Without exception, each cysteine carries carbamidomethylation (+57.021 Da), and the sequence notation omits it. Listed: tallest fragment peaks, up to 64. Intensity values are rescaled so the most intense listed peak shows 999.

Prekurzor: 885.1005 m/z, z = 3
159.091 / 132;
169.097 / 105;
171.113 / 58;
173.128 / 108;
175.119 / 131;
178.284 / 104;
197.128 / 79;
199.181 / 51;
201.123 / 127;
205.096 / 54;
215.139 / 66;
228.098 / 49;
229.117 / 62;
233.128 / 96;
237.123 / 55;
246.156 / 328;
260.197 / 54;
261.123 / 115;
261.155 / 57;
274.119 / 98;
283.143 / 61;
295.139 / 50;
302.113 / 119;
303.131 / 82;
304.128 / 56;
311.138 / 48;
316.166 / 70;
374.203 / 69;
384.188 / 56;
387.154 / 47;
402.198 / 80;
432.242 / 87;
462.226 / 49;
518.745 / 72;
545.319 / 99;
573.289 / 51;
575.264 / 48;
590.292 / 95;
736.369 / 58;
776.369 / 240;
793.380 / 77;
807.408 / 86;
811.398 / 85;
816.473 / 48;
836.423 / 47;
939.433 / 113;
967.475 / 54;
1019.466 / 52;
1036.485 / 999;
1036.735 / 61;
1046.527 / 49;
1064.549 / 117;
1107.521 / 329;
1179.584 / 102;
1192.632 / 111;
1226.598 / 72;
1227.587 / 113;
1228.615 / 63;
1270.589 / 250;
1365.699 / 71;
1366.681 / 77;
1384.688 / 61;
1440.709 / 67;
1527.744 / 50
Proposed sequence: SSAGVYFVPAFSGLYAPYWQTDAR
Posterior probability: 99%
Close rivals: nothing close
PTMs: none; Formula: C126H173N29O35; Matched intensity: 56%; Bonds covered: 11 of 23; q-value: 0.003; Peptide ends: one end was not made by the enzyme; Residues whose order the peaks leave open: S1-G4, Y6-V8, P9-Y15, T21-D22
Ion assignments: imm(W) (159.091); PA internal (169.097); GL internal (171.113); y(1) (175.119); VP internal (197.128); b(3)-H2O (228.098); PY-CO internal (233.128); y(2) (246.156); PY internal (261.123); YF-CO internal (283.143); b(4) (303.131); YF internal (311.138); PAF internal (316.166); a(5) (374.203); b(5)-H2O (384.188); b(5) (402.198); y(4) (462.226); y(8)++ (518.745); PYWQ internal (575.264); y(5) (590.292); y(6) (776.369); b(8)-H2O (793.380); b(8) (811.398); y(7) (939.433); y(8)-NH3 (1019.466); y(8) (1036.485); y(9) (1107.521)

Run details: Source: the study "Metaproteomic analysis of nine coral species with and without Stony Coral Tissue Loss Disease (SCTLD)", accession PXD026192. Recorded for this sample: organism: Meandrina meandrites; material: coral nubbin (tissue with skeleton). enzyme=trypsin. Recorded on Orbitrap Fusion Lumos.